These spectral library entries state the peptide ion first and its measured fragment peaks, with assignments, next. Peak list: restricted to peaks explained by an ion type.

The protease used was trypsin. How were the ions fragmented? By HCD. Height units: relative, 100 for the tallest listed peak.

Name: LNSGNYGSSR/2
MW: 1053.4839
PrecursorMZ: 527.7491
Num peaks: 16
86.096 36 L/I immonium
136.075 23 Y immonium
175.118 50 y1
200.139 8 a2
202.080 16 int. NS
211.107 16 b2-NH3
228.134 27 b2
315.167 10 b3
406.204 39 y4
462.207 8 y9-H2O^2
462.699 8 y9-NH3^2
569.269 30 y5
683.311 14 y6
740.333 38 y7
827.362 100 y8
941.408 28 y9
Conf.: 99%

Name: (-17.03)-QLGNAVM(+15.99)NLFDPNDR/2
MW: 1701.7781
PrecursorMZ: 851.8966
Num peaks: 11
175.120 16 y1
396.182 13 b4
467.225 79 b5
501.242 100 y4
538.300 12 a6
566.294 14 b6
616.267 31 y5
763.340 28 y6
940.458 12 b9
990.452 26 y8
1137.507 20 y9
Conf.: 99%